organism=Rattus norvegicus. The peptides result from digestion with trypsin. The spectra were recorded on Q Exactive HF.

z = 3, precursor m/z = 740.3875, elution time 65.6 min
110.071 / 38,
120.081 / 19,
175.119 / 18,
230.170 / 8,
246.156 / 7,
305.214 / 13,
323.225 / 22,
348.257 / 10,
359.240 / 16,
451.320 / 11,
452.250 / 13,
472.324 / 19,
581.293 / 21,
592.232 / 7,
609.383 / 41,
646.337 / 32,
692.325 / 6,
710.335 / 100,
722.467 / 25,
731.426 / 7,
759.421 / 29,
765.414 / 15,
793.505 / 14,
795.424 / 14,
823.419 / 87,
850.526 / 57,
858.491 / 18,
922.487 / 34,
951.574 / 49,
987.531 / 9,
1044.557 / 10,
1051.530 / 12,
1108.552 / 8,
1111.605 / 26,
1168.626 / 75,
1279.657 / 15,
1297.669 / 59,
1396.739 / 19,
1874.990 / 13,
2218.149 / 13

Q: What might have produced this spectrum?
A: (tmtpro)-M(ox)EEIVEGC(cam)TGALHILAR (confident, 99%)

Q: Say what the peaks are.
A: 110.071: immonium H | 175.119: y1 | 246.156: y2 | 305.214: whole tag | 359.240: y3 | 452.250: b1 | 472.324: y4 | 581.293: b2 | 609.383: y5 | 646.337: b3-CH4SO | 692.325: b3-H2O | 710.335: b3 | 722.467: y6 | 759.421: b4-CH4SO | 793.505: y7 | 795.424: a4 | 823.419: b4 | 850.526: y8 | 858.491: b5-CH4SO | 922.487: b5 | 951.574: y9 | 987.531: b6-CH4SO | 1044.557: b7-CH4SO | 1051.530: b6 | 1108.552: b7 | 1111.605: y10 | 1168.626: y11 | 1279.657: y12-H2O | 1297.669: y12 | 1396.739: y13

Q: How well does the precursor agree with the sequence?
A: The calculated m/z comes out at 740.3876, for an error of -0.2 ppm.

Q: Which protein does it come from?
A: Junction plakoglobin (Jup, Q6P0K8), residues 556 to 572 (not unique: other genes encoding it, 1).

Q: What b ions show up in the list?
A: b1, b2, b3, b4, b5, b6 and b7.

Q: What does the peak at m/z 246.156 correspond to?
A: It is y2 at m/z 246.156: the last 2 residues (AR), charge 1+.